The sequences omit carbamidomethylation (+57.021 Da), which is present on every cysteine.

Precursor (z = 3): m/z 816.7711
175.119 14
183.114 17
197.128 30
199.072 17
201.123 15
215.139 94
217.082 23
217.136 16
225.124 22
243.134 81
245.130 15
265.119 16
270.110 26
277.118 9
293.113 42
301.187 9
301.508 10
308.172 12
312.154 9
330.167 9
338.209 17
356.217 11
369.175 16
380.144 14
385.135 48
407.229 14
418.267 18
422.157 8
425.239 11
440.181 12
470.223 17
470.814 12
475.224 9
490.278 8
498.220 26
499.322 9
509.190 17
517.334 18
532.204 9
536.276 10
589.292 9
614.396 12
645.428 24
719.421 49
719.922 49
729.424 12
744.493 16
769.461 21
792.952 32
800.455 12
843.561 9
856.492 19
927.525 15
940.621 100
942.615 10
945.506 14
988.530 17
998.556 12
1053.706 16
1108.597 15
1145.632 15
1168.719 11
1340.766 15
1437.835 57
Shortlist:
  ELLSEYEFPGDDLPVVKVSALK, 0.99
Elemental formula: C113H178N24O36
Theoretical neutral mass: 2447.2836 Da
Mass error: +3.2 ppm
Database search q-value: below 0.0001
Protein's organism: Streptomyces peucetius
Order not fixed by the main ion series: E1-L2, S4-E7, G10-D11, S19-K22
Peak labels:
418.267	y(4)
517.334	y(5)
645.428	y(6)
744.493	y(7)
843.561	y(8)
940.621	y(9)
470.814	y(9)^2+
1053.706	y(10)
1168.719	y(11)
1340.766	y(13)
1437.835	y(14)
719.421	y(14)^2+
792.952	y(15)^2+
243.134	b(2)
356.217	b(3)
201.123	y(4)-17^2+
499.322	y(5)-18
225.124	b(2)-18
338.209	b(3)-18
425.239	b(4)-18
215.139	a(2)
197.128	int(PV)
199.072	int(SE-18)
217.082	int(SE)
245.130	int(FP)
265.119	int(EY-28)
270.110	int(PGD)
277.118	int(EF)
293.113	int(EY)
312.154	int(LSE-18)
330.167	int(LSE)
380.144	int(SEY)
385.135	int(PGDD)
422.157	int(EYE)
440.181	int(YEF)
498.220	int(PGDDL)
509.190	int(SEYE)
719.922	y(14)^2+ iso1

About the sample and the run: The sample was prepared from Streptomyces peucetius subsp. caesius. Peptides were produced with trypsin as the protease. Data were collected with HCD fragmentation on Q Exactive HF.